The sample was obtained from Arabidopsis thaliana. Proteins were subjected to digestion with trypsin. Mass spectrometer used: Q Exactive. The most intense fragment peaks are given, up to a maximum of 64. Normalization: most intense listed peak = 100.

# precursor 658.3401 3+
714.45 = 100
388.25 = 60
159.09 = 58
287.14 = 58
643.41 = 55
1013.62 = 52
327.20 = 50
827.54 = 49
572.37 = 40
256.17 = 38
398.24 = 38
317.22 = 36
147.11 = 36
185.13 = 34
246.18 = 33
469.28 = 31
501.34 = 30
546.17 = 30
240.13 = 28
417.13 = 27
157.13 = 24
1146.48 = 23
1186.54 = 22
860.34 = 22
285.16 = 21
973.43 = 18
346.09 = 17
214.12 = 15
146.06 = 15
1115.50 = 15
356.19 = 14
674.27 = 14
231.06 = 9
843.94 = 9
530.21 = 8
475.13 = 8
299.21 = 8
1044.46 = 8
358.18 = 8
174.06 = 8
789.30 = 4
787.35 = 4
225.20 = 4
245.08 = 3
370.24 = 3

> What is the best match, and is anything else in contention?
(+42.01)-MIADDDEKWLAAAIAAVK
Posterior probability: 99%

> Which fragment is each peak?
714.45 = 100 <y8+>
388.25 = 60 <y4+>
159.09 = 58 <immonium W>
287.14 = 58 <b2+>
643.41 = 55 <y7+>
1013.62 = 52 <y10+>
327.20 = 50 <int(LAAA)>
827.54 = 49 <y9+>
572.37 = 40 <y6+>
256.17 = 38 <int(LAA)>
398.24 = 38 <?>
317.22 = 36 <y3+>
147.11 = 36 <y1+>
185.13 = 34 <int(IA)>
246.18 = 33 <y2+>
469.28 = 31 <?>
501.34 = 30 <y5+>
546.17 = 30 <?>
240.13 = 28 <?>
417.13 = 27 <int(ADDD)>
157.13 = 24 <int(IA-CO)>
1146.48 = 23 <b9+>
1186.54 = 22 <?>
860.34 = 22 <?>
285.16 = 21 <?>
973.43 = 18 <?>
346.09 = 17 <int(DDD)>
214.12 = 15 <int(AAA)>
146.06 = 15 <a1+>
1115.50 = 15 <?>
356.19 = 14 <?>
674.27 = 14 <?>
231.06 = 9 <int(DD)>
843.94 = 9 <y16++>
530.21 = 8 <?>
475.13 = 8 <int(DDDE)>
299.21 = 8 <y3-H2O+>
1044.46 = 8 <?>
358.18 = 8 <b3+>
174.06 = 8 <b1+>
789.30 = 4 <?>
787.35 = 4 <?>
225.20 = 4 <?>
245.08 = 3 <int(DE)>
370.24 = 3 <y4-H2O+>

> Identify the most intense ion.
Ion: y8+. m/z: 714.45. Corresponds to the last 8 residues (AAAIAAVK), charge 1+.

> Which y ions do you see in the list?
y1, y2, y3, y4, y5, y6, y7, y8, y9, y10 and y16.

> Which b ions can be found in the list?
b1, b2, b3 and b9.